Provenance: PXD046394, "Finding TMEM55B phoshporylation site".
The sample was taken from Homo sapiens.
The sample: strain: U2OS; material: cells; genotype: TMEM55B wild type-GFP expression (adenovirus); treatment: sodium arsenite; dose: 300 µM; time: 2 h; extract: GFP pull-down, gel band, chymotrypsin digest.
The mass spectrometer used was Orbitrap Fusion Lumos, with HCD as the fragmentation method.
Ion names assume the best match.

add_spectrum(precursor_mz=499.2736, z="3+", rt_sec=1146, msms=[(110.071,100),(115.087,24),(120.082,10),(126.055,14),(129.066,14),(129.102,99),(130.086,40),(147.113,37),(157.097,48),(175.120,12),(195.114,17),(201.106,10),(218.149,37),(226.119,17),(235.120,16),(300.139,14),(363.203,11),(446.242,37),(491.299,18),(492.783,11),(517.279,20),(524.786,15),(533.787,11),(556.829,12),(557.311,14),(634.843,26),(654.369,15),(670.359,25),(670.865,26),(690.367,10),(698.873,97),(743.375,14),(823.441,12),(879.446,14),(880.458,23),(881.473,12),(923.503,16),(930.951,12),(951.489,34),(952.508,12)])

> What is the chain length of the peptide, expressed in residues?
The peptide has 15 residues.

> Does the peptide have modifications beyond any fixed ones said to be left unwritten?
No, there is none to report.

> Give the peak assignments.
129.066 → internal-GA
129.102 → a(2)
130.086 → y(1)-NH3
147.113 → y(1)
157.097 → b(2)
218.149 → y(2)
300.139 → internal-APM
446.242 → y(4)
517.279 → y(5)
634.843 → y(12)(2+)
670.359 → y(13)(2+)
670.865 → y(13)(2+) isotope
698.873 → y(14)(2+)
743.375 → y(7)
951.489 → y(9)-NH3

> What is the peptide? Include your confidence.
VGAGSRPKPEAPMAK - confident, 99%

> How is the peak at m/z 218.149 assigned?
m/z 218.149 = y(2); the last 2 residues (AK), charge 1+.

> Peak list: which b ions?
b2.

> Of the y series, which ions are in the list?
y1, y2, y4, y5, y7, y12, y13 and y14.